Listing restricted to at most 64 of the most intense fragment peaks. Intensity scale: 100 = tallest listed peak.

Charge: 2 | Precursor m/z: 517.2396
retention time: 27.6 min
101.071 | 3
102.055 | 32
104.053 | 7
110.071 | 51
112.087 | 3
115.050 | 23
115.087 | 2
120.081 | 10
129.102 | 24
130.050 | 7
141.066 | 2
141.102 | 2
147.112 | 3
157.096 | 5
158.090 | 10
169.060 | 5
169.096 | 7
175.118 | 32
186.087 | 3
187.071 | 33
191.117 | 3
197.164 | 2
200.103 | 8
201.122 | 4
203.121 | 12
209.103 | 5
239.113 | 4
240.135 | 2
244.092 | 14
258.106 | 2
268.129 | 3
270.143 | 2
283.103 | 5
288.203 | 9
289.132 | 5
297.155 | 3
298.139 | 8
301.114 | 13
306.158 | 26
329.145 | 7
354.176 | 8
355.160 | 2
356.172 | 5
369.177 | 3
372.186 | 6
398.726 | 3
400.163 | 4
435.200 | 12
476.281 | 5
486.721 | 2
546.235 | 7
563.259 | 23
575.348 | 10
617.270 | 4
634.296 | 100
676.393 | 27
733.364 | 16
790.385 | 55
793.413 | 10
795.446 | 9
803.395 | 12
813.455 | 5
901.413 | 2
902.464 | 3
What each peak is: 101.07 Imm-Q; 102.06 Imm-E; 104.05 Imm-M; 112.09 Imm-R-17; 115.05 b2; 129.10 int GV-28; 157.10 int GV; 158.09 y1-17; 169.06 int GE-18; 175.12 y1; 187.07 int GE; 200.10 int AQ; 244.09 b3; 258.11 int QE; 283.10 b4-18; 289.13 y2-17; 301.11 b4; 306.16 y2; 329.15 int AQE; 435.20 y3; 546.24 y4-17; 563.26 y4; 617.27 y5-17; 634.30 y5; 733.36 y6; 790.39 y7; 901.41 y8-18
Ranked matches:
#1 GGEGVAQEMR, secure
Modifications: none
Theoretical neutral mass: 1032.4658 Da
Precursor mass error: -1.2 ppm
Bonds covered: 8 of 9
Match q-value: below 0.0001
Observed mass: 1032.465 Da
Order taken from the database: none

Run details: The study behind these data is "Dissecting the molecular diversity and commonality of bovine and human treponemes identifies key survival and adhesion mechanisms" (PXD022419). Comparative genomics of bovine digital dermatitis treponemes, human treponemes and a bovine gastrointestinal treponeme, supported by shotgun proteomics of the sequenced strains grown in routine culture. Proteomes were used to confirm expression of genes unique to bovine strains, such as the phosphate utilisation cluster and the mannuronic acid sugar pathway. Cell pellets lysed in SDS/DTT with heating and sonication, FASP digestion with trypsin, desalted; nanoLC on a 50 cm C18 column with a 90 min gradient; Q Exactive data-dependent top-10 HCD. The sample: material: cell pellet. Enzymatic digestion was performed using trypsin. Mass spectrometer: Q Exactive.